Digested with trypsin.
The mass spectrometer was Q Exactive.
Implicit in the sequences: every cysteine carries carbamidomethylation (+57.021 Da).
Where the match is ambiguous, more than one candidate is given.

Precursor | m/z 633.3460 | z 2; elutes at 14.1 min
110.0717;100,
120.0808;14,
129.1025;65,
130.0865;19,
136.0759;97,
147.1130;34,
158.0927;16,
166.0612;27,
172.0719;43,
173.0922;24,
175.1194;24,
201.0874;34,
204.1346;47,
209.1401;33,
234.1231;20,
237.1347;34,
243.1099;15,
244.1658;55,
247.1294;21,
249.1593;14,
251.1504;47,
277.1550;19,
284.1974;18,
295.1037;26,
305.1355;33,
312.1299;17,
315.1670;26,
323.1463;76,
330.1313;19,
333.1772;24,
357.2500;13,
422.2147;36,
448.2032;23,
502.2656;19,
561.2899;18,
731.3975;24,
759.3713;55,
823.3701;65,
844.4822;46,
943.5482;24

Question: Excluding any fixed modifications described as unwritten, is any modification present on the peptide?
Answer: Modifications to report: none.

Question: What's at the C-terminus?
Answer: K = lysine.

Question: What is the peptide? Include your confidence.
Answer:
  NAHVIAVIDEGK 99%

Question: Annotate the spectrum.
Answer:
mz,ion
110.07,imm. H
323.15,b3
129.10,y1-18
204.13,y2
844.48,y8
422.21,b4
147.11,y1
305.14,b3-18
315.17,y3-18
333.18,y3
943.55,y9
731.40,y7
448.20,y4
130.09,y1-17
561.29,y5
284.20,VIA internal
158.09,a2

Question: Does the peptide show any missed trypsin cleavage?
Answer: Zero missed sites.

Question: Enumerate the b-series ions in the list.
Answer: b3 and b4.

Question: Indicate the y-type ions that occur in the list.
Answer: y1, y2, y3, y4, y5, y7, y8 and y9.

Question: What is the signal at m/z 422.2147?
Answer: That's b4 at m/z 422.2147, in other words the first 4 residues (NAHV), charge 1+.